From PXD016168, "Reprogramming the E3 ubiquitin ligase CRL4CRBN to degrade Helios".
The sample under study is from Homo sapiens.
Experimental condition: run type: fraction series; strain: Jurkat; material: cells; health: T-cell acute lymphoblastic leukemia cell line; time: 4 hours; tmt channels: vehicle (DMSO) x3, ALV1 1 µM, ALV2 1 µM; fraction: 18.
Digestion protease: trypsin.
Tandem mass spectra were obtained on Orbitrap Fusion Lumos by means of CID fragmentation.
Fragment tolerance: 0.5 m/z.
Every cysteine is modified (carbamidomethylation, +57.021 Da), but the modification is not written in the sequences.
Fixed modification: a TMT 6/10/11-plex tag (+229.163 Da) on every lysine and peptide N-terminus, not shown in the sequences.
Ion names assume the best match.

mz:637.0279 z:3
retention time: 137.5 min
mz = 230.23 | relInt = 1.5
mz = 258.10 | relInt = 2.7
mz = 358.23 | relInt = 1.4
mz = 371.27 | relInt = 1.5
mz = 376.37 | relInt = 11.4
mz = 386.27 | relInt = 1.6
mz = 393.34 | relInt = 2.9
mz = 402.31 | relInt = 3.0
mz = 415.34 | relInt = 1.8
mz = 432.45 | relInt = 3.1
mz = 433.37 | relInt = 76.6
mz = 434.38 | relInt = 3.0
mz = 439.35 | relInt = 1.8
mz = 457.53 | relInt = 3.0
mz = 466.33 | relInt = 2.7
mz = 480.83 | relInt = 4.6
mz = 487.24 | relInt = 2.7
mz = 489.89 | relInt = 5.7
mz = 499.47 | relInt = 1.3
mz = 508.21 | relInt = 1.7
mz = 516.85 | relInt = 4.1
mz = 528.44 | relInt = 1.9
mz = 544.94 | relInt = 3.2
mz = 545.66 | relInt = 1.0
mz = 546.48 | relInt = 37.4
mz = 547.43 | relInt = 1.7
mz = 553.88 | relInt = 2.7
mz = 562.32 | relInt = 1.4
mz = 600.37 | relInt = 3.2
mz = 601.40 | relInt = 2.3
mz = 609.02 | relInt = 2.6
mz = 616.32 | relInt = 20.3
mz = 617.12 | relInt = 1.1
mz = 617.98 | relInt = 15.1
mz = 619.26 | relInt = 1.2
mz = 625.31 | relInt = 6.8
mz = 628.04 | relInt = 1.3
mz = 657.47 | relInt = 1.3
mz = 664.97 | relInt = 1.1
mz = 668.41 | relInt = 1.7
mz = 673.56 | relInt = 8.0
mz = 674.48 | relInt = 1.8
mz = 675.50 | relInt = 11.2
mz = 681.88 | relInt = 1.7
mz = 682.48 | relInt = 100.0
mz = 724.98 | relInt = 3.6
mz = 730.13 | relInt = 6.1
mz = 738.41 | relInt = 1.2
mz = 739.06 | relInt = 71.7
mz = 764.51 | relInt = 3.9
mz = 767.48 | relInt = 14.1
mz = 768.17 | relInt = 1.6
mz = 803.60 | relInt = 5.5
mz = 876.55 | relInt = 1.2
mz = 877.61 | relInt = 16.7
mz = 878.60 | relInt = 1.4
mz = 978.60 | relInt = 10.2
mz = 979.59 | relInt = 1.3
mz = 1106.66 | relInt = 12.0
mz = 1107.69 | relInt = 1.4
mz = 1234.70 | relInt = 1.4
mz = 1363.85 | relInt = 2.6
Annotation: 376.37 is y1 +K, 433.37 is y2 +G, 546.48 is y3 +I, 675.50 is y4 +E, 803.60 is y5 +Q, 402.31 is y5++, 466.33 is y6++ +Q, 516.85 is y7++ +T, 764.51 is b4, 877.61 is b5 +L, 978.60 is b6 +T, 489.89 is b6++, 1106.66 is b7 +Q, 553.88 is b7++, 1234.70 is b8 +Q, 617.98 is b8++, 1363.85 is b9 +E, 682.48 is b9++, 739.06 is b10++ +I, 767.48 is b11++ +G, 457.53 is y6-H2O++, 480.83 is b6-H2O++, 544.94 is b7-H2O++, 609.02 is b8-H2O++, 673.56 is b9-H2O++, 730.13 is b10-H2O++, 434.38 is y2 isotope, 547.43 is y3 isotope, 878.60 is b5 isotope, 979.59 is b6 isotope, 1107.69 is b7 isotope
Ranked matches:
* LEEYLTQQEIGK	very high, 99%
Modified residues: only the fixed ones
Precursor mass error: +0.5 ppm
Matched intensity: 85%
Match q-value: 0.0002
Protein match: Ankyrin repeat and LEM domain-containing protein 2 (ANKLE2, Q86XL3)
Organism: Homo sapiens
Order taken from the database: L1-Y4